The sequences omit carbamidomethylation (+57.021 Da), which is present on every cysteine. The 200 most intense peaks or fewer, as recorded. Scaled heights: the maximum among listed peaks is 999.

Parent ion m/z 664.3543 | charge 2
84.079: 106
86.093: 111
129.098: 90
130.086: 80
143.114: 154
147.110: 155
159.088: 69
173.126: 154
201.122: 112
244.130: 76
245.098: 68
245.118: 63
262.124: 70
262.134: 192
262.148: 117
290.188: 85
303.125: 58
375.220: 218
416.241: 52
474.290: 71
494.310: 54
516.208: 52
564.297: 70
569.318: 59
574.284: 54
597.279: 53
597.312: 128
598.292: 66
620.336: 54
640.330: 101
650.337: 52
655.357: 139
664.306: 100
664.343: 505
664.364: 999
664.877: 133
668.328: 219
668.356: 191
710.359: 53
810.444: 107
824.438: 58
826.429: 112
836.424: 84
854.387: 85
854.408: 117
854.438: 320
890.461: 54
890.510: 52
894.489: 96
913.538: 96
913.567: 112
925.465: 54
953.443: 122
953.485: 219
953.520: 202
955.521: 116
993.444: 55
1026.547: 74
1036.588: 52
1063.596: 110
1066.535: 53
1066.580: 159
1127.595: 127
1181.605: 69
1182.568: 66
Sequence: SLTLVFEYLDK - 0.95
Calculated monoisotopic mass: 1326.7071 Da
Share of listed intensity explained: 26%
Observed mass: 1326.694 Da
Residues the ladder does not order: S1-L2, L4-Y8
Fragment annotation: 84.079 is immonium K-NH3; 86.093 is immonium L/I; 130.086 is y1-NH3; 147.110 is y1; 173.126 is a2; 201.122 is b2; 244.130 is y2-H2O; 262.134 is y2; 375.220 is y3; 564.297 is y9(2+); 655.357 is p-H2O(2+); 953.485 is b8; 1026.547 is y8; 1066.580 is b9; 1127.595 is y9; 1181.605 is b10

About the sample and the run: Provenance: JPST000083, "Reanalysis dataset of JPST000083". The sample was obtained from Homo sapiens. Deep proteome profiling of a human induced pluripotent stem cell line by single-shot LC-MS/MS on a two-meter monolithic silica C18 capillary column without prefractionation. there are no experimental groups. Experimental condition: strain: 414C2 induced pluripotent stem cell line; material: cells. The proteins had been digested by trypsin. Spectrometer: TripleTOF 5600.